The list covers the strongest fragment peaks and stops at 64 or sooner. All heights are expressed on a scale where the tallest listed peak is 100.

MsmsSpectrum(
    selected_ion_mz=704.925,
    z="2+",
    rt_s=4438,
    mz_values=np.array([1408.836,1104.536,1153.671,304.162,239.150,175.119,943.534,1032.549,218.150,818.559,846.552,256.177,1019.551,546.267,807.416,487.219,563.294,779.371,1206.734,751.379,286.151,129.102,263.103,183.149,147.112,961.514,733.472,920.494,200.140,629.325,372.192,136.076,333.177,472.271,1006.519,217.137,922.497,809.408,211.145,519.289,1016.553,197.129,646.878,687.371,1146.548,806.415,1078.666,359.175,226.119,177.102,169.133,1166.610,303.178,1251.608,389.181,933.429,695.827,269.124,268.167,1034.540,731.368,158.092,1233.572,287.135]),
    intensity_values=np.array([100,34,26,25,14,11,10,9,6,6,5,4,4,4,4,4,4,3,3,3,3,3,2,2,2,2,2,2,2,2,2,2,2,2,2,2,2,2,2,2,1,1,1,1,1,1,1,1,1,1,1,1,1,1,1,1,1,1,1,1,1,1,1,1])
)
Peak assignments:
1408.84  prec
1153.67  y10
239.15  b2-NH3
175.12  y1
943.53  y8
818.56  a8
846.55  b8
256.18  b2
546.27  y4-NH3
563.29  y4
286.15  y2-NH3
733.47  b7
136.08  Y immonium
472.27  y8++
646.88  y11-NH3++
303.18  y2
389.18  PYQ internal
268.17  PIG internal
158.09  y1-NH3
Likeliest peptide: VRPLPIGIPYQR 0.99
Molecular formula: C66H109N19O15 | Intensity explained: 57% | Bond coverage: 6 of 11 | Precursor neutral mass: 1407.835 Da | Stretches of unproven order: V1-R2, P3-L4, P5-G7, P9-Y10

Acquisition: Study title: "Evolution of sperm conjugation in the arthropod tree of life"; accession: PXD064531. Sample conditions: organism: Cuerna striata; material: spermatostyles (pooled from several males); extract: SDS-PAGE gel slice, in-gel tryptic digest; fraction: gel slice 2. The sample was digested using trypsin. Measured on Orbitrap Fusion Lumos.